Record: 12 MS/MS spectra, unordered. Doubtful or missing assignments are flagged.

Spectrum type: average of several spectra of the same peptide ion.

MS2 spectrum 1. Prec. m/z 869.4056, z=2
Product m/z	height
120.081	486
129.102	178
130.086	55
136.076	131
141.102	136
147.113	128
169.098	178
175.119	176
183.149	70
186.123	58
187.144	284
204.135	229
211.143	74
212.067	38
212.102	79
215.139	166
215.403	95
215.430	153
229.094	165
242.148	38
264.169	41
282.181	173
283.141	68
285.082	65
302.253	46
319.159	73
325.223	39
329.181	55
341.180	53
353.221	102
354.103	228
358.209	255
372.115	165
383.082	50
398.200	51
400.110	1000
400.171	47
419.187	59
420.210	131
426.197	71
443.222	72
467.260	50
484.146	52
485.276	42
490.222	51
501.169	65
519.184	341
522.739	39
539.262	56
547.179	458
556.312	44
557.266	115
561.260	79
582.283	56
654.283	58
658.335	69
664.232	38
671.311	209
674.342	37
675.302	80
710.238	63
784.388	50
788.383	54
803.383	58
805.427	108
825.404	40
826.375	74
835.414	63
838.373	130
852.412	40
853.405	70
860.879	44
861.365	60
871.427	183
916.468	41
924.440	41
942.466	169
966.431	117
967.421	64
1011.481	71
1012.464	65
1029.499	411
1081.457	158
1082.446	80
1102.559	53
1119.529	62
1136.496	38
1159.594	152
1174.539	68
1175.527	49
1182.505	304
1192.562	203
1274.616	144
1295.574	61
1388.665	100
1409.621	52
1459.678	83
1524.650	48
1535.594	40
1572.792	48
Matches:
1) TLNNLTDQYNAAS[+27.9949]ER - almost certain
Formula: C71H112N22O29
Peak assignments:
1182.505 y10
187.144 a2
175.119 y1
215.139 b2
1081.457 y9
136.076 immonium Y
838.373 y7
966.431 y8
675.302 y6
1082.446 y9+i
561.260 y5
443.222 b4
426.197 b4-NH3
967.421 y8+i
1295.574 y11
419.187 y3
329.181 b3
1409.621 y12
490.222 y4
556.312 b5
860.879 prec-NH3²⁺

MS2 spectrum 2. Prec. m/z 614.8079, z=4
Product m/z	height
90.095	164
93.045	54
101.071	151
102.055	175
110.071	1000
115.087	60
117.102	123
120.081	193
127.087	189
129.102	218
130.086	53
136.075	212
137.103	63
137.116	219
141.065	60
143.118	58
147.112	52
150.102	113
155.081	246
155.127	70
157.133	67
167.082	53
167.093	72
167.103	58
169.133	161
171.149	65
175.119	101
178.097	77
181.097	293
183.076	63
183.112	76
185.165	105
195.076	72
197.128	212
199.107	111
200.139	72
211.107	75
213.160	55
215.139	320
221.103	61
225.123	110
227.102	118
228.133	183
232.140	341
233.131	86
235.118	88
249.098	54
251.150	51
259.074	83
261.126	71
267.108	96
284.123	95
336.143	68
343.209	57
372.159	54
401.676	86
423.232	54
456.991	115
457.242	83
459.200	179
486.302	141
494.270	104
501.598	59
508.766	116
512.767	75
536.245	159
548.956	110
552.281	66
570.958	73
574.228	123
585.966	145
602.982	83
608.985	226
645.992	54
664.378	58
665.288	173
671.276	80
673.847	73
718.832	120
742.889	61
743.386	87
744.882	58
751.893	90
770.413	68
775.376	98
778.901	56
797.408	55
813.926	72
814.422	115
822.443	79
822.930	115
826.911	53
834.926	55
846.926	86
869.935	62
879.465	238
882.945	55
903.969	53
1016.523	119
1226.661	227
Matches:
1) VQM[+15.9949]LAQAAEEHPLHGGTGIAHTR[+15.9949] - about even
Peak assignments:
110.071 immonium H
228.133 b2
102.055 immonium E
101.071 immonium Q
814.422 y15²⁺
457.242 y13³⁺
211.107 b2-NH3
200.139 a2
834.926 b16-NH3²⁺

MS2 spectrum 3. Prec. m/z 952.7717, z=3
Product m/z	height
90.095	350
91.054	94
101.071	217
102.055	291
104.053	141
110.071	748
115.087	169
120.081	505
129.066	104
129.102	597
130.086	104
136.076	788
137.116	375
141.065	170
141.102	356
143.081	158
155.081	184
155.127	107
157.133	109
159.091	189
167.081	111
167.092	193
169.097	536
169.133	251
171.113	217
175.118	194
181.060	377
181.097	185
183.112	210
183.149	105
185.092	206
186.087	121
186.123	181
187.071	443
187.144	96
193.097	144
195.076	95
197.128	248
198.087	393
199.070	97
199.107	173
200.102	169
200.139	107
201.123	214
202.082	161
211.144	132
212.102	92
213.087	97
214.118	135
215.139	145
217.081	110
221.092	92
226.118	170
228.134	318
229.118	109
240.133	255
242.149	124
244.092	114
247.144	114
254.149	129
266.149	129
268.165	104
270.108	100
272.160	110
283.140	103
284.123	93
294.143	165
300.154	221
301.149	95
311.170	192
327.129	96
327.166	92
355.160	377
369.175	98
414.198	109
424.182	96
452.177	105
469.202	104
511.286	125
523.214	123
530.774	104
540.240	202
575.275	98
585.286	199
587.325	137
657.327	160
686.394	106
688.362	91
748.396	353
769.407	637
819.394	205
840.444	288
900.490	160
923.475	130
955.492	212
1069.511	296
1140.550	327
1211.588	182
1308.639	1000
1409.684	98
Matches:
1) DALNSGSAGTEDEVTTPAADNAIAEAAER[+10.0083] - highly likely
Formula: C108[13C]6H184N30[15N]4O51
From protein: Modulator of FtsH protease HflC (hflC, P0ABC3)
Position in protein: 153-181
Protein's organism: Escherichia coli
Peak assignments:
1308.639 y13
769.407 y7
187.071 b2
1140.550 y11
1069.511 y10
102.055 immonium E
840.444 y8
300.154 b3
540.240 b6-H2O
585.286 y5
1211.588 y12
272.160 a3
414.198 b4
1409.684 y14

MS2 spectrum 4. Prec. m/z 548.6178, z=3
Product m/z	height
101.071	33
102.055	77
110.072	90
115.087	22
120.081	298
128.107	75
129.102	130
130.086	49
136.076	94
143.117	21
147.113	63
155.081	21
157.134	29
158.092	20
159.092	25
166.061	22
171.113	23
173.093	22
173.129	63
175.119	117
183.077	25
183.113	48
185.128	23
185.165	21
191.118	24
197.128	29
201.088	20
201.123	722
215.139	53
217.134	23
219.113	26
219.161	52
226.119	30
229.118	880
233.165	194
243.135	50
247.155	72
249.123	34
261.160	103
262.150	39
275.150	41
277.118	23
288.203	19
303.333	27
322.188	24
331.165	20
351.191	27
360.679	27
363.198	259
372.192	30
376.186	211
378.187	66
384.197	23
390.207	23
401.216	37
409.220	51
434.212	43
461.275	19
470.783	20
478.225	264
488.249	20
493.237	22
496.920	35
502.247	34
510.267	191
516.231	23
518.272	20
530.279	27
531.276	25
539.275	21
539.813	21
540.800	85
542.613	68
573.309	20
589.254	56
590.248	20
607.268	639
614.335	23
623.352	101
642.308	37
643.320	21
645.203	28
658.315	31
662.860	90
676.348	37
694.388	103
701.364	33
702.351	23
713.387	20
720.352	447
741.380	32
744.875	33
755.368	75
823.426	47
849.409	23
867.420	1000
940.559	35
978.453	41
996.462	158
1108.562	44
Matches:
1) [+42.0106]-IHDKPSTEAITSFR - almost certain
Formula: C72H114N20O24
From protein: Ribonuclease R (rnr, P21499)
Position in protein: 485-498
Protein's organism: Escherichia coli
Peak assignments:
120.081 immonium F
510.267 y4
175.119 y1
694.388 y6
623.352 y5
110.072 immonium H
102.055 immonium E
128.107 a1
542.613 prec-H2O³⁺
409.220 y3
823.426 y7
1108.562 y10
275.150 b2-H2O
676.348 y12²⁺
496.920 y13³⁺
502.247 b9-H2O²⁺
744.875 y13²⁺
322.188 y2
702.351 b6-H2O
493.237 y4-NH3
158.092 y1-NH3
518.272 b4-H2O

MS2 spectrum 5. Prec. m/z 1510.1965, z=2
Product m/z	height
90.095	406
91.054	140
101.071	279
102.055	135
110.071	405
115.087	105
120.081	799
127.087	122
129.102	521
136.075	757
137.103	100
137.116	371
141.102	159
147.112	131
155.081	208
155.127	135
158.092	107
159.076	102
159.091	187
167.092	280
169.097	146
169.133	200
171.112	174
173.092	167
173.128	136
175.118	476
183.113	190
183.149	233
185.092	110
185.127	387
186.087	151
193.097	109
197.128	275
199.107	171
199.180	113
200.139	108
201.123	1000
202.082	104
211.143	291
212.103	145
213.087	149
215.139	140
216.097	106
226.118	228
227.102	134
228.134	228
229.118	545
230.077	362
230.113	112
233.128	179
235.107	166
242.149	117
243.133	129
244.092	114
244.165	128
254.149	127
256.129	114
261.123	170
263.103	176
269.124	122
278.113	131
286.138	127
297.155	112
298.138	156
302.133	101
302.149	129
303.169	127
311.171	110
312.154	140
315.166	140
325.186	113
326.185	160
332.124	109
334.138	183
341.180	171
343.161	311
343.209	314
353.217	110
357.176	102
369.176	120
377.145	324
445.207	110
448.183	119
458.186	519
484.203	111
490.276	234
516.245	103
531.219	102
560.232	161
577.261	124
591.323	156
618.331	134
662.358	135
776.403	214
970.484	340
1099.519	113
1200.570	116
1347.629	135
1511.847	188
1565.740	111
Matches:
1) DLNDFATVNATYEAFFTEH[+57.0215]NATFPAR - almost certain
Formula: C136H191N35O44
From protein: 2-iminobutanoate/2-iminopropanoate deaminase (ridA, P0AF93)
Position in protein: 80-105
Protein's organism: Escherichia coli
Peak assignments:
201.123 a2
120.081 immonium F
136.075 immonium Y
229.118 b2
458.186 b4
175.118 y1
110.071 immonium H
970.484 y8
377.145 internal NDF
343.209 y3
343.161 b3
490.276 y4
776.403 y7
334.138 internal DFA
326.185 y3-NH3
591.323 y5
315.166 a3
662.358 y6
102.055 immonium E
1347.629 y11
448.183 internal NDFA
1200.570 y10
1099.519 y9
1565.740 y13
158.092 y1-NH3

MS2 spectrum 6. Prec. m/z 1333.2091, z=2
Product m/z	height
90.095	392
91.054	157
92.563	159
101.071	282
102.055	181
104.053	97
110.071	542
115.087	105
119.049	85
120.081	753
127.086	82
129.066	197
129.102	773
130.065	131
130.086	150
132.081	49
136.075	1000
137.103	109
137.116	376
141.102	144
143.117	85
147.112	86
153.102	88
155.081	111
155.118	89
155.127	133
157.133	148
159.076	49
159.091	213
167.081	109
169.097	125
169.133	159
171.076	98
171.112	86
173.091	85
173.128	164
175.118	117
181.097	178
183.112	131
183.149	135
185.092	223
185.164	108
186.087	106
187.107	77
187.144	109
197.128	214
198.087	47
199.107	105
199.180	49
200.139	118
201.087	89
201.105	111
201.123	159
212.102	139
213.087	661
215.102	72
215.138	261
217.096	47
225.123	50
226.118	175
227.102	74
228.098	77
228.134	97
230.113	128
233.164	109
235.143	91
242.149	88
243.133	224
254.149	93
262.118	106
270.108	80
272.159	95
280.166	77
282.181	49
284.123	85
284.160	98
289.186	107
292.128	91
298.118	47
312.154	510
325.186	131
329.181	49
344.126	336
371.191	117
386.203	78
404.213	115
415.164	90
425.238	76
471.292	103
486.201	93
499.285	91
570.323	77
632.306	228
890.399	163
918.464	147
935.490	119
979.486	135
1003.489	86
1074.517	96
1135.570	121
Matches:
1) KGAELANSFK[+8.0142]PDVIIALGGGSPMDAAK - highly likely
Formula: C111[13C]6H193N29[15N]2O37S
From protein: Bifunctional aldehyde-alcohol dehydrogenase AdhE (adhE, P0A9Q7)
Position in protein: 527-553
Protein's organism: Escherichia coli
Peak assignments:
129.102 y1-H2O
120.081 immonium F
632.306 y6
102.055 immonium E
890.399 y10
201.123 y2-NH3
130.086 y1-NH3
918.464 b9
169.097 b2-NH3
200.139 y2-H2O
404.213 y4
289.186 y3
471.292 a5
104.053 immonium M
1074.517 y12
272.159 y3-NH3
499.285 b5
147.112 y1
1003.489 y11
386.203 b4
570.323 b6

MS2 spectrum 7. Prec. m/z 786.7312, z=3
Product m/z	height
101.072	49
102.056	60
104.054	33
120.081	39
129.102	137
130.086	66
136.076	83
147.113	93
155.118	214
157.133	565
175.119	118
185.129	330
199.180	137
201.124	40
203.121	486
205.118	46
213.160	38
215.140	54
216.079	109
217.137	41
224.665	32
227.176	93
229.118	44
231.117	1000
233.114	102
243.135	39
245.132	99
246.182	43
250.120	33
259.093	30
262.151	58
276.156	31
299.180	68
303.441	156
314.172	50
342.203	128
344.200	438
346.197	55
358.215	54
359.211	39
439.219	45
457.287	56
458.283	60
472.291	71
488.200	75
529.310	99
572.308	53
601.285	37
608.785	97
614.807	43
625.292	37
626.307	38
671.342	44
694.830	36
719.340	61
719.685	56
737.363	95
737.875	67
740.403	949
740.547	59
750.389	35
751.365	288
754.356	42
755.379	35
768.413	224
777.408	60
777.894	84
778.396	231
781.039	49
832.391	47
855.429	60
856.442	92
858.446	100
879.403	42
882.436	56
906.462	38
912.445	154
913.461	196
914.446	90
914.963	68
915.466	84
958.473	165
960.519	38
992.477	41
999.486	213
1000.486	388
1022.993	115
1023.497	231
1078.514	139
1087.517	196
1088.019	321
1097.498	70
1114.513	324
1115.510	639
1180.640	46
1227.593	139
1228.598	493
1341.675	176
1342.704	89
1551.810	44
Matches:
1) QVPSTMKVM[+15.9949]ILDSGDPNGPLSR - highly likely
2) QVPSTM[+15.9949]KVMILDSGDPNGPLSR - less likely
These differ only in where the modification sits.
Formula: C99H168N28O34S2
From protein: LPS-assembly lipoprotein LptE (lptE, P0ADC1)
Position in protein: 28-49
Protein's organism: Escherichia coli
Peak assignments, assuming the first:
740.403 y7
1000.486 b9-H2O
1114.513 y11
999.486 y10
1341.675 b12-H2O
912.445 y9
1227.593 y12
342.203 internal ILD
175.119 y1
529.310 y5
914.446 y17-H2O²⁺
915.466 y17-NH3²⁺+i
472.291 y4
1097.498 y11-NH3
914.963 y17-NH3²⁺
855.429 y8
262.151 y2
358.215 y3-NH3
101.072 a1
671.342 b12-H2O²⁺
992.477 b19²⁺
359.211 internal MKV
626.307 b6-H2O
755.379 b7-NH3
104.054 immonium M

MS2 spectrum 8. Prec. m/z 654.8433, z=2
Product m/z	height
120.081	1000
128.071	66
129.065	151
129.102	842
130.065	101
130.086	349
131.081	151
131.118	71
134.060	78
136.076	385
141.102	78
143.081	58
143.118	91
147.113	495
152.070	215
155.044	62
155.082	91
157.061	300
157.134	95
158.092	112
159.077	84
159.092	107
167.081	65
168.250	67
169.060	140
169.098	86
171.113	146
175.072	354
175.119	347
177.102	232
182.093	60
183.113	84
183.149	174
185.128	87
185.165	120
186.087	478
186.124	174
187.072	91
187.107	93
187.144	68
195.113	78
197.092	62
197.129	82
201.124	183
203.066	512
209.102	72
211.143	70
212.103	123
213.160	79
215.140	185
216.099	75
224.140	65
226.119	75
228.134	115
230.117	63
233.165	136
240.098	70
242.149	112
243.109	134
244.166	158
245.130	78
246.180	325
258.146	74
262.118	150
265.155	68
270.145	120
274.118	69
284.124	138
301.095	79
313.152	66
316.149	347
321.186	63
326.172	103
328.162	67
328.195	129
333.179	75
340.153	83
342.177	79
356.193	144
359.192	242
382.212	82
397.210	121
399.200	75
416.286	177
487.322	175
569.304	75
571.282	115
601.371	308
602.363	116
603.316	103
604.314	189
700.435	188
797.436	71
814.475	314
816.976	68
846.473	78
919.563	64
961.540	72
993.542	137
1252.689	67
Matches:
1) SDLF[+31.9898]NVNAGIVK - almost certain
Formula: C57H93N15O20
From protein: Malate dehydrogenase (mdh, P61889)
Position in protein: 88-99
Protein's organism: Escherichia coli
Peak assignments:
120.081 immonium F
129.102 y1-H2O
203.066 b2
147.113 y1
175.072 a2
130.086 y1-NH3
316.149 b3
246.180 y2
814.475 y8
601.371 y6
700.435 y7
416.286 y4
487.322 y5
356.193 internal NAGI
993.542 y9
243.109 internal NAG
242.149 internal AGI
342.177 internal VNAG
399.200 internal NVNA
328.162 internal NVN

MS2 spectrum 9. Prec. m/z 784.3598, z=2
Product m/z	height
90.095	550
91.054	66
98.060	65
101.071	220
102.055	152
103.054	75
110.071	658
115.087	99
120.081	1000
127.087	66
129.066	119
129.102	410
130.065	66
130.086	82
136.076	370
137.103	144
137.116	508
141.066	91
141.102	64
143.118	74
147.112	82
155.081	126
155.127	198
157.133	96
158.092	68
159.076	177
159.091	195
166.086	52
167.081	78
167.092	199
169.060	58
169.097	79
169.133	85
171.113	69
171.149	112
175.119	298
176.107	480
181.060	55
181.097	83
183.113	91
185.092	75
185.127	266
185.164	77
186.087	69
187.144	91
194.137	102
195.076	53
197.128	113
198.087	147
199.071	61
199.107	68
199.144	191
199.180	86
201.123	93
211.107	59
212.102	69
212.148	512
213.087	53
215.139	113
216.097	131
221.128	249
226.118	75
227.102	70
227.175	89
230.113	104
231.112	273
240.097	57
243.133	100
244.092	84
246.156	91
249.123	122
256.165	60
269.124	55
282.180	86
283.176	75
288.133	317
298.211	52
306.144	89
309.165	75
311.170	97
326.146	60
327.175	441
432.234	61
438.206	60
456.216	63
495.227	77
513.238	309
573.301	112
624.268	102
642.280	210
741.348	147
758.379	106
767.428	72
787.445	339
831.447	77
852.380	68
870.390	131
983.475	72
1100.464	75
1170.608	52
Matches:
1) FTGANTLEVEGEN[+0.9840]GK[+0.9840] - about even
2) FTGAN[+0.9840]TLEVEGENGK[+0.9840] - less likely
These differ only in where the modification sits.
Peak assignments, assuming the first:
120.081 immonium F
288.133 b3-H2O
231.112 b2-H2O
221.128 a2
102.055 immonium E
249.123 b2
306.144 b3
130.086 y1-H2O

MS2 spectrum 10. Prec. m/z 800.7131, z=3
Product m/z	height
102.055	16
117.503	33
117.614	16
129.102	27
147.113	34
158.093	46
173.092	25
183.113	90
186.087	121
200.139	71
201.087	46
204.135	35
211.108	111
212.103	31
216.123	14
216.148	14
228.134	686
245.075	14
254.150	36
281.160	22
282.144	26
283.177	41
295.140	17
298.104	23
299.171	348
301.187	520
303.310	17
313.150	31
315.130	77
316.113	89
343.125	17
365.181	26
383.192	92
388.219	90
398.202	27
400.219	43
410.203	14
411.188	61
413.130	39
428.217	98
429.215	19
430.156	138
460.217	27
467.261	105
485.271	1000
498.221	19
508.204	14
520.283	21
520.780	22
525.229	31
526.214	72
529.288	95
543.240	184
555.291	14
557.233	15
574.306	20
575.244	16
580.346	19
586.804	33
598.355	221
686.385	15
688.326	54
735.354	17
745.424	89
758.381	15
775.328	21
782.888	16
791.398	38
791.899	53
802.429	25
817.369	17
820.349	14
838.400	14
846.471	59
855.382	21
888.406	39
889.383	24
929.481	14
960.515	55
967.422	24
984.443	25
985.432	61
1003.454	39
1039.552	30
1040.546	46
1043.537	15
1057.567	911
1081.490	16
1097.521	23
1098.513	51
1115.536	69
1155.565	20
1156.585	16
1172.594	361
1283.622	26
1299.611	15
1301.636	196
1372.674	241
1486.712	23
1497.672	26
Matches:
1) GHAVEC[+47.9847]RINAEDPNTFLPSPGK - almost certain
Formula: C101H158N30O36S
From protein: Biotin carboxylase (accC, P24182)
Position in protein: 332-353
Protein's organism: Escherichia coli
Peak assignments:
485.271 y5
1057.567 y10
228.134 internal IN
301.187 y3
1172.594 y11
299.171 internal INA
1372.674 y13
598.355 y6
1301.636 y12
430.156 internal NAED
186.087 internal NA
467.261 y5-H2O
428.217 internal INAE
529.288 y10²⁺
388.219 y4
316.113 internal AED
745.424 y7
315.130 internal NAE
200.139 internal IN-CO
846.471 y8
960.515 y9
791.899 y15-H2O²⁺+i
1040.546 y10-NH3
158.093 internal NA-CO
201.087 internal AE
283.177 y3-H2O
791.398 y15-H2O²⁺
204.135 y2
147.113 y1
586.804 y11²⁺
212.103 internal PN
313.150 internal PNT
1039.552 y10-H2O
129.102 y1-H2O
460.217 internal PNTF
282.144 internal PSP
1283.622 y12-H2O
173.092 internal AE-CO
1486.712 y14
298.104 internal AED-H2O
520.780 y10-H2O²⁺+i
520.283 y10-H2O²⁺
1155.565 y11-NH3
580.346 y6-H2O
429.215 internal INAE+i
735.354 y14-NH3²⁺
295.140 internal PNT-H2O
102.055 immonium E
1156.585 y11-NH3+i
1081.490 b10-H2O
245.075 internal ED

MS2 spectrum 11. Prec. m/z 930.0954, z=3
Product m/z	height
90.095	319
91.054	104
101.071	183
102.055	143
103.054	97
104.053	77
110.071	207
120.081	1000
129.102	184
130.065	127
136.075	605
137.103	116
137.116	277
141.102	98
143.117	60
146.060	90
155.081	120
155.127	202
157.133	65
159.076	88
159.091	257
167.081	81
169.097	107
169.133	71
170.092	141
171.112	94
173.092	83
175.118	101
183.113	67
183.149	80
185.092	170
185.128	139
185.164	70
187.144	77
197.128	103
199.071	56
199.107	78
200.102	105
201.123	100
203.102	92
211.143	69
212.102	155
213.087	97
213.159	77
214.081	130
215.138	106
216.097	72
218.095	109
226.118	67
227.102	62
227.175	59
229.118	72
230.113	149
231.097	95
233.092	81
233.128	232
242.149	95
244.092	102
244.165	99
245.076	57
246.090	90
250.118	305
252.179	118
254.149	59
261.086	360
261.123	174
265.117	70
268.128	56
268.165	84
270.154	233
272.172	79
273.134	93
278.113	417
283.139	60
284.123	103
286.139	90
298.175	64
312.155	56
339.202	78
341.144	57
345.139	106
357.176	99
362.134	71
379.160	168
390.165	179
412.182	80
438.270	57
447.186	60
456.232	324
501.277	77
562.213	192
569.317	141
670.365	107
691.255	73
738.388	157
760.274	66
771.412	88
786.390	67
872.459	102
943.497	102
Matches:
1) NYTPYEGDESFLAGATEATTTLWDK[+8.0142] - highly likely
Formula: C118[13C]6H178N26[15N]2O45
From protein: Formate acetyltransferase 1 (pflB, P09373)
Position in protein: 33-57
Protein's organism: Escherichia coli
Peak assignments:
120.081 immonium F
136.075 immonium Y
278.113 b2
261.086 b2-NH3
456.232 y3
250.118 a2
137.116 y1-H2O
159.091 immonium W
270.154 y2
155.127 y1
562.213 internal PYEGD
390.165 internal PYE
379.160 b3
212.102 internal GAT-H2O
230.113 internal GAT
102.055 immonium E
569.317 y4
670.365 y5
200.102 internal AGA
872.459 y7
943.497 y8
242.149 internal LAG
771.412 y6
691.255 internal PYEGDE
362.134 b3-NH3
447.186 internal PYEG

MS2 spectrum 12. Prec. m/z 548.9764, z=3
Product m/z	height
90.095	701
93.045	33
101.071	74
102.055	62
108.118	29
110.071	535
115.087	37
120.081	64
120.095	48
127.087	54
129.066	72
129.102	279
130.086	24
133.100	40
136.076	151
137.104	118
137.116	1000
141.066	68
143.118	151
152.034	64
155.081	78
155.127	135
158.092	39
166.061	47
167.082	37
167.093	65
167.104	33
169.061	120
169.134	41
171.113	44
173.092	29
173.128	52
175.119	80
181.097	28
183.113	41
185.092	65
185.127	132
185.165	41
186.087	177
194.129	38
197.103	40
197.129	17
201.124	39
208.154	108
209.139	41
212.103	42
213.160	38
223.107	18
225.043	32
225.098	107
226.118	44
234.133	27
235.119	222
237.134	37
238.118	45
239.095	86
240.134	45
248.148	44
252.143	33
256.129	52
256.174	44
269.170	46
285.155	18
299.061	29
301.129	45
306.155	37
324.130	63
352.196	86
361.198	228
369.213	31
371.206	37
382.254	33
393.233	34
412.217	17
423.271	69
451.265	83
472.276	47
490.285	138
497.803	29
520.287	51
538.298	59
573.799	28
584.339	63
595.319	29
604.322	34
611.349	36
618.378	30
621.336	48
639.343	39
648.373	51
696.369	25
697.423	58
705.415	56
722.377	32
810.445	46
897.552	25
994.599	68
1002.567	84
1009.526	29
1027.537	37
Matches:
1) R[+10.0083]ANVSTTTVSHVINK[+8.0142] - almost certain
Formula: C56[13C]12H119N17[15N]6O23
From protein: HTH-type transcriptional repressor PurR (purR, P0ACP7)
Position in protein: 10-24
Protein's organism: Escherichia coli
Peak assignments:
137.116 y1-H2O
110.071 immonium H
155.127 y1
352.196 b3
451.265 b4
423.271 a4
538.298 b5
705.415 y6
520.287 b5-H2O
621.336 b6-H2O
269.170 y2
639.343 b6
1027.537 b10
611.349 a6
252.143 y2-NH3
382.254 y3
722.377 b7-H2O
618.378 y5
1009.526 b10-H2O
573.799 b11-H2O²⁺
412.217 b8-H2O²⁺

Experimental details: Origin (species): Escherichia coli. Fragmentation = HCD.